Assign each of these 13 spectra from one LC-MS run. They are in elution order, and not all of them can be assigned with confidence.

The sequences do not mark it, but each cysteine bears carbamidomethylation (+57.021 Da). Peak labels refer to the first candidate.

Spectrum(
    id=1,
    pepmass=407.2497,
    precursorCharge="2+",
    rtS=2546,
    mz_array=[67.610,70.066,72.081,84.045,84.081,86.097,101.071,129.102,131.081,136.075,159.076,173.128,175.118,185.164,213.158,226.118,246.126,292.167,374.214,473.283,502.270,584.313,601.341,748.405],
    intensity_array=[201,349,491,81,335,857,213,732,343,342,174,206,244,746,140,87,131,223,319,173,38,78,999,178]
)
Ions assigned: imm V at 72.081 | imm Q-NH3 at 84.045 | imm L/I at 86.097 | imm Q at 101.071 | y_1 at 175.118 | a_2 at 185.164 | b_2 at 213.158 | y_3 at 374.214 | y_4 at 473.283 | y_5-NH3 at 584.313 | y_5 at 601.341
Candidates:
#1 LVQVAQR [80%]

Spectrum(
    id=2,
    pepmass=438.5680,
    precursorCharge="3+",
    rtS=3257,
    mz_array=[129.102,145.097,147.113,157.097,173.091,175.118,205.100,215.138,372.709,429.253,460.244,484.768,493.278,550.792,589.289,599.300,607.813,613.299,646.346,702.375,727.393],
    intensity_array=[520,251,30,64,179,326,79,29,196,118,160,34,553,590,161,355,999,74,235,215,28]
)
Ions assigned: y_1 at 175.118 | y_6^2 at 372.709 | y_7^2 at 429.253 | y_8-NH3^2 at 484.768 | y_8^2 at 493.278 | y_9^2 at 550.792 | y_10-NH3^2 at 599.300 | y_10^2 at 607.813
Candidates:
#1 VNDQIGLRNER [98%]
Taxon: Pseudomonas putida

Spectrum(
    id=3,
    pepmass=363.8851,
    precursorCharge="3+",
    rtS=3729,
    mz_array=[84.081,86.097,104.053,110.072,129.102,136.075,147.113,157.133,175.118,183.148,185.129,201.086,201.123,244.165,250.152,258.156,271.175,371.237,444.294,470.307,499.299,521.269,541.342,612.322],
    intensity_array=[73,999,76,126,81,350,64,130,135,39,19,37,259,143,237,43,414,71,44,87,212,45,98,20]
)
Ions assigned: imm K-NH3 at 84.081 | imm L/I at 86.097 | y_1-H2O at 129.102 | imm Y at 136.075 | y_1 at 147.113 | y_2 at 244.165 | b_2 at 258.156 | b_3 at 371.237 | b_4 at 470.307 | y_4 at 521.269
Candidates:
#1 TRIVVYNPK [95%]
Taxon: Pseudomonas putida

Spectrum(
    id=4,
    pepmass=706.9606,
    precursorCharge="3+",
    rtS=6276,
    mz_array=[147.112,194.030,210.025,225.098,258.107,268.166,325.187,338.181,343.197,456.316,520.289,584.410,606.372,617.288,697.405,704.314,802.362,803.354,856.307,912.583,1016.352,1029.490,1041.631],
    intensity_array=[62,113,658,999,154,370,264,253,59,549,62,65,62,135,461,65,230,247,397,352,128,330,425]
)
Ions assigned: none
Candidates: no peptide assigned

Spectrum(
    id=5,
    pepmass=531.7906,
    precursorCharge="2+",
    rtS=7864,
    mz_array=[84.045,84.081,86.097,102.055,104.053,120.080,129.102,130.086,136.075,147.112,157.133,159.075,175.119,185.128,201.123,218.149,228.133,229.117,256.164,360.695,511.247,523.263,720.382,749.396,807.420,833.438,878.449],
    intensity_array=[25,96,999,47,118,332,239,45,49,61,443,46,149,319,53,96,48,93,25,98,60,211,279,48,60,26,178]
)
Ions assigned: imm L/I at 86.097 | imm M at 104.053 | imm F at 120.080 | a_2 at 157.133 | internal-AS at 159.075 | y_1 at 175.119 | b_2 at 185.128 | b_3 at 256.164 | y_6^2 at 360.695 | y_6 at 720.382 | y_7 at 807.420 | y_8 at 878.449
Candidates:
#1 ALASPVFMAR [70%]

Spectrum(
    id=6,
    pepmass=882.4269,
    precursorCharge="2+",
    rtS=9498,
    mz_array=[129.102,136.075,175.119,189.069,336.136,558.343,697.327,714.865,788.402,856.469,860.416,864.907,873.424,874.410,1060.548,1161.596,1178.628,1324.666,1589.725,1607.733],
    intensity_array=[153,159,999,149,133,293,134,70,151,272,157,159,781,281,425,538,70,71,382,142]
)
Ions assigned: imm Y at 136.075 | y_1 at 175.119 | b_2 at 189.069 | b_3 at 336.136 | y_4 at 558.343 | y_12^2 at 714.865 | y_13^2 at 788.402 | y_7-NH3 at 856.469 | prec-H2O^2 at 873.424 | y_9-NH3 at 1060.548 | y_10-NH3 at 1161.596 | y_10 at 1178.628 | y_11-NH3 at 1324.666 | b_14 at 1589.725
Candidates:
#1 GMFSYTGFSVEQVRR [90%]
Taxon: Pseudomonas putida

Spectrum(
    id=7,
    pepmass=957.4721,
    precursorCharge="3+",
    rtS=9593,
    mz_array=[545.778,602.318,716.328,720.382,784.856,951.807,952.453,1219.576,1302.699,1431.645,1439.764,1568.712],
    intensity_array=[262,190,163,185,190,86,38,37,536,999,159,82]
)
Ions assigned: b_8^2 at 545.778 | b_9^2 at 602.318 | y_13^2 at 716.328 | b_11^2 at 720.382 | y_14^2 at 784.856 | prec-NH3^3 at 951.807 | y_11 at 1219.576 | b_10 at 1302.699 | y_13 at 1431.645 | b_11 at 1439.764 | y_14 at 1568.712
Candidates:
#1 MRHYEIIFLVHPDQSEQVGGMVER [60%]

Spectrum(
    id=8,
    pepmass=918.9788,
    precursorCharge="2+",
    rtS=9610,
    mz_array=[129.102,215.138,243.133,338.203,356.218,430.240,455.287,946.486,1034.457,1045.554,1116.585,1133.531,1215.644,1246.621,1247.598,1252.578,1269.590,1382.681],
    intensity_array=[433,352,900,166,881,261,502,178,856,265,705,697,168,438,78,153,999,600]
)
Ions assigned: y_1-H2O at 129.102 | a_2 at 215.138 | b_2 at 243.133 | b_3-H2O at 338.203 | b_3 at 356.218 | b_4 at 455.287 | y_12-NH3 at 1252.578 | y_12 at 1269.590 | y_13 at 1382.681
Candidates:
#1 EILVISQDTSAYGVDVK [45%]
#2 ELLVISQDTSAYGVDVK [45%]
Further peaks fit a co-eluting peptide: MADCLLVDGNFGNPASR (2+), giving y_4 at 430.240 | y_10 at 1034.457 | y_11 at 1133.531 | y_12 at 1246.621

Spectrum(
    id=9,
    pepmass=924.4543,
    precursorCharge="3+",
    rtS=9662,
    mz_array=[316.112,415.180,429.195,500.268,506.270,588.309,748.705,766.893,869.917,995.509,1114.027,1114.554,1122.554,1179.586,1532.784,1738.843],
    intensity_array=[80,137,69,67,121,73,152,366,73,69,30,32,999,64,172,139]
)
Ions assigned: internal-GEE at 316.112 | b_4 at 415.180 | internal-GEEL at 429.195 | internal-PGTLH at 506.270 | y_5 at 588.309 | y_15^2 at 869.917 | y_9 at 995.509 | y_20-NH3^2 at 1114.027 | y_20^2 at 1122.554 | y_15 at 1738.843
Candidates:
#1 VGEELPGTLHPCELMIGNHVGIENR [55%]
#2 VGEELPGTLHPCEVMIANHVGIENR [5%]

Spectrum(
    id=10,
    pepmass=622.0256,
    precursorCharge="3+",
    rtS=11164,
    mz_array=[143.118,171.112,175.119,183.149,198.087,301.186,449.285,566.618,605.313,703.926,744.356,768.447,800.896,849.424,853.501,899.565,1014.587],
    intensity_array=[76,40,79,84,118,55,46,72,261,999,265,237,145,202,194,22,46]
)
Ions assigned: internal-GL-CO at 143.118 | internal-GL at 171.112 | y_1 at 175.119 | b_3-H2O at 198.087 | y_8^2 at 449.285 | y_13^2 at 703.926 | y_14^2 at 768.447 | y_16^2 at 853.501
Candidates:
#1 ASGLEPALLDRLALTPAR [90%]
Taxon: Pseudomonas putida

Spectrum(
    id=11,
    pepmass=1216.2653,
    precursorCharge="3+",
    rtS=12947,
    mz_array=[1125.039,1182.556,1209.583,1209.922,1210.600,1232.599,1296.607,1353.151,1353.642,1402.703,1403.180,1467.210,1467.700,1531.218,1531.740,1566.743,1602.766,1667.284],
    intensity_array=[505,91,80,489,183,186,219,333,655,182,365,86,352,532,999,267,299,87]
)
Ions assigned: none
Candidates: no confident match

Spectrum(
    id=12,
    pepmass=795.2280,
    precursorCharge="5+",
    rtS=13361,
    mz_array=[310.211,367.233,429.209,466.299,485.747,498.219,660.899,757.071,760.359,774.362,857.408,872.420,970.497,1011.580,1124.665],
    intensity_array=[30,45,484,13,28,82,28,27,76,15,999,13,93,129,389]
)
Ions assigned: none
Candidates: unassigned

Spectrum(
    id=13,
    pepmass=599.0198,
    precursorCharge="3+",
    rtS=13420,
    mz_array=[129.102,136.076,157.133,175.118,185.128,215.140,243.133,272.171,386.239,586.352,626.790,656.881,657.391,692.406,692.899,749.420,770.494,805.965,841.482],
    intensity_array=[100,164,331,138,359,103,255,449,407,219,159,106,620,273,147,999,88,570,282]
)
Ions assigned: a_2 at 157.133 | y_1 at 175.118 | b_2 at 185.128 | internal-EL-CO at 215.140 | internal-EL at 243.133 | y_11^2 at 656.881 | y_12^2 at 692.406 | y_13^2 at 749.420 | y_14^2 at 805.965 | y_15^2 at 841.482
Candidates:
#1 LAINADLALVRDELLR [45%]
#2 LAINADLALVRDEILR [45%]

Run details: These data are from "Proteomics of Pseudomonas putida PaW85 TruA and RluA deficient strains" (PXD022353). Organism of origin: Pseudomonas putida KT2440. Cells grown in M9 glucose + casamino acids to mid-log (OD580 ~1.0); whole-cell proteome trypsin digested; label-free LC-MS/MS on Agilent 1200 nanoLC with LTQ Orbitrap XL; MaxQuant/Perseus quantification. Experimental condition: strain: PaW85 (KT2440 isogenic); material: whole cells; genotype: rluA deletion; medium: M9 glucose + casamino acids; time: mid-log phase. Protease: trypsin. The peptides were measured on LTQ Orbitrap XL.